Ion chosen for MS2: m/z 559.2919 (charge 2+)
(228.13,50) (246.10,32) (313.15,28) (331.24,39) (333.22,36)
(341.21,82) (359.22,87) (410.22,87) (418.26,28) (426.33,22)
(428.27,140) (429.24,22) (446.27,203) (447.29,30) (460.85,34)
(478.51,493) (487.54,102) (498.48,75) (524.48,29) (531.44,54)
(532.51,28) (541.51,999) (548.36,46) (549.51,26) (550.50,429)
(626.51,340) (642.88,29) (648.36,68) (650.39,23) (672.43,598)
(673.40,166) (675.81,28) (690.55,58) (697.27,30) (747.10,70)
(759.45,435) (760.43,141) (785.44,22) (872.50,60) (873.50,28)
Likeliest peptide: GSTLSPELSAR
Confidence in the match: 0.99
Modifications: none | Precursor mass error: -7.4 ppm | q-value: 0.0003 | Protein match: NAD-dependent epimerase/dehydratase domain-containing protein (CHLRE_14g628500v5, A0A2K3CYJ2) | Location: 95-105 | Protein's organism: Chlamydomonas reinhardtii | Observed mass: 1116.569 Da | Order not shown by the fragments: G1-S2, T3-L4, P6-L8, S9-R11
Annotated peaks:
(228.13,50)(?) (246.10,32)(?) (313.15,28)(?) (331.24,39)(a4) (333.22,36)(y3)
(341.21,82)(b4-H2O) (359.22,87)(b4) (410.22,87)(?) (418.26,28)(a5) (426.33,22)(?)
(428.27,140)(b5-H2O or y4-H2O) (429.24,22)(?) (446.27,203)(y4 or b5) (447.29,30)(?) (460.85,34)(?)
(478.51,493)(y9-H2O++) (487.54,102)(y9++) (498.48,75)(?) (524.48,29)(?) (531.44,54)(?)
(532.51,28)(?) (541.51,999)(?) (548.36,46)(?) (549.51,26)(?) (550.50,429)(precursor-H2O++)
(626.51,340)(?) (642.88,29)(?) (648.36,68)(?) (650.39,23)(?) (672.43,598)(y6)
(673.40,166)(y6 isotope) (675.81,28)(?) (690.55,58)(?) (697.27,30)(?) (747.10,70)(?)
(759.45,435)(y7) (760.43,141)(y7 isotope) (785.44,22)(b8) (872.50,60)(?) (873.50,28)(?)

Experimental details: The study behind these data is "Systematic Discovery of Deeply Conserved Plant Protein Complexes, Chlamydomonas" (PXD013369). The sample under study is from Chlamydomonas reinhardtii. Sample conditions: run type: fraction series; strain: UTEX 2337 (cell wall-less); material: whole cells; extract: nuclear extract (CelLytic PN kit); method: size exclusion fractionation (BioSep-SEC-s4000), Orbitrap Fusion; fraction: 34. The protease here was trypsin. Fragment tolerance: 0.5 m/z.